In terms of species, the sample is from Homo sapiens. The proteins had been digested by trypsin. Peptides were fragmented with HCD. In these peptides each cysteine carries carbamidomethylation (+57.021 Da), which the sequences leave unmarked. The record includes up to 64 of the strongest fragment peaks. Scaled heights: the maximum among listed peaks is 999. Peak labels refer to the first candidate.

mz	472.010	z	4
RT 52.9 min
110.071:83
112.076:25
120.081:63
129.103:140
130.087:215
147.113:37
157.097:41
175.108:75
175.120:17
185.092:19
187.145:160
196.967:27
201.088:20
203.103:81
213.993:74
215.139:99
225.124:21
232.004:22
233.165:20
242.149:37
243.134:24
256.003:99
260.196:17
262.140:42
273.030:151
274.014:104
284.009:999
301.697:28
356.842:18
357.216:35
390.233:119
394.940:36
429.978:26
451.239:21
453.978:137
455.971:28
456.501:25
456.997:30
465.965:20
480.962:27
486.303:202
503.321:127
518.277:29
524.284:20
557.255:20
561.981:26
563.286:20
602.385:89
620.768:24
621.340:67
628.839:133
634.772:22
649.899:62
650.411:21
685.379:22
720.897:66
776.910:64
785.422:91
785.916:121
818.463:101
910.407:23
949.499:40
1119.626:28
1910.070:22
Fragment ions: 130.09 y1-NH3, 129.10 y1-H2O, 628.84 y11++, 503.32 y4, 390.23 y3, 818.46 y7, 785.42 y14++, 602.39 y5, 110.07 immonium H, 203.10 b2, 175.11 a2, 720.90 y13++, 776.91 y14-NH3++, 262.14 y2, 949.50 y8, 147.11 y1, 357.22 y6-H2O++, 301.70 y5++, 685.38 y12++, 185.09 b2-H2O
First choice: TTIEAIHGLMSQ[Deamidated]VIKDK, 99%
Elemental formula: C82H141N21O27S
Intensity explained: 34%
Taxon: Homo sapiens
Stretches of unproven order: H7-L9, S11-Q12